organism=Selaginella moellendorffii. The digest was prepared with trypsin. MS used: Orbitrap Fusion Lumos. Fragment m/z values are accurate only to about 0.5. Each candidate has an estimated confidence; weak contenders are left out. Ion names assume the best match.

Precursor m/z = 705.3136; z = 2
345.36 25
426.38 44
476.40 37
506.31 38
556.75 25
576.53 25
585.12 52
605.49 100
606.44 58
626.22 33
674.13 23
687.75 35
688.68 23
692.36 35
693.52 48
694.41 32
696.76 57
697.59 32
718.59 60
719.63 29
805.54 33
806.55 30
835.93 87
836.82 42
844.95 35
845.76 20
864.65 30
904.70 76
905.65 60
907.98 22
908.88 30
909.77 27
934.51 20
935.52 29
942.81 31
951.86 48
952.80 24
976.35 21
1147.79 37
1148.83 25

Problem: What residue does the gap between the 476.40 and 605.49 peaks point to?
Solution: Subtraction gives 129.09, which matches the residue mass of glutamate (E) (129.04).

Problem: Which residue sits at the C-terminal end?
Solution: Residue: arginine (R).

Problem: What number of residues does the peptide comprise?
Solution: Its length is 11 residues.

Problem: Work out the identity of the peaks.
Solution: [(345.36, "y3"), (476.40, "y4"), (506.31, "b4"), (605.49, "y5"), (692.36, "b5"), (696.76, "parent-H2O++"), (718.59, "y6"), (719.63, "y6 isotope"), (805.54, "b6"), (904.70, "y7"), (934.51, "b7"), (1147.79, "y9"), (1148.83, "y9 isotope")]

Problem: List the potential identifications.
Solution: DM[+15.9949]NEWIEMGLR, probability 0.99

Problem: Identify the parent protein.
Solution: Phosphoribulokinase/uridine kinase domain-containing protein (SELMODRAFT_97903, D8RPL1), residues 33 to 43 (shared; other genes: 1).